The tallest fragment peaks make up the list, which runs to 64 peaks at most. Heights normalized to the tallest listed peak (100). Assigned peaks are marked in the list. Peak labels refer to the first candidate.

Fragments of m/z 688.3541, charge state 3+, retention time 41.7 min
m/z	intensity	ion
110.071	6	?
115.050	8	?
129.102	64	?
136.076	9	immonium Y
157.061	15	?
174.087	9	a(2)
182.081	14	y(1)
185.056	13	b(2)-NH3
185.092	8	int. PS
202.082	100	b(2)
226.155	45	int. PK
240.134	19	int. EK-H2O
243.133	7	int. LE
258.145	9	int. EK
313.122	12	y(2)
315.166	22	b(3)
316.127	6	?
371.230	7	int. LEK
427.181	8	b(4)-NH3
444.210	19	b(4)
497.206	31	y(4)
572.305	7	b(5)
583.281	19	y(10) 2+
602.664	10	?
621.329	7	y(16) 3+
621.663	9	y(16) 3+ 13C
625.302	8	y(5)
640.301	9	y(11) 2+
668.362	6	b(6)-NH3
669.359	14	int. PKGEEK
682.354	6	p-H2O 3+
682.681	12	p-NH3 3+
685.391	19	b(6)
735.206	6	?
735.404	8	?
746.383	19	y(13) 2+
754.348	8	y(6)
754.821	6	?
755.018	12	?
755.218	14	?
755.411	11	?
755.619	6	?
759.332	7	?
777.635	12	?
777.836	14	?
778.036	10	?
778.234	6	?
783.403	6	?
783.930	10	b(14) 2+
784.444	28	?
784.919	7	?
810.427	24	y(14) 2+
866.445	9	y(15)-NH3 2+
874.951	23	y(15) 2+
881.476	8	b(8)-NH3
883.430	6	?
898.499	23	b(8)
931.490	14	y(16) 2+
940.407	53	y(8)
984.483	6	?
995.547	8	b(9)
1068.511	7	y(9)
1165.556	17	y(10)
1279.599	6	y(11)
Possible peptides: {"SNLEKIVNPKGEEKPSMY": 0.99}
PTMs: none | Elemental formula: C90H147N23O30S | Calculated monoisotopic mass: 2062.0405 Da | Cleavages seen: 14 of 17 | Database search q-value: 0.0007 | Measured neutral mass: 2062.040 Da | Residues whose order the peaks leave open: S1-N2, G11-E12, P15-S16

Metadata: Species listed for the study: Escherichia coli and Homo sapiens. The sample: strain: A549; material: cells. Measurement was carried out with no protease digestion. Recorded with HCD fragmentation (instrument: Orbitrap Exploris 480).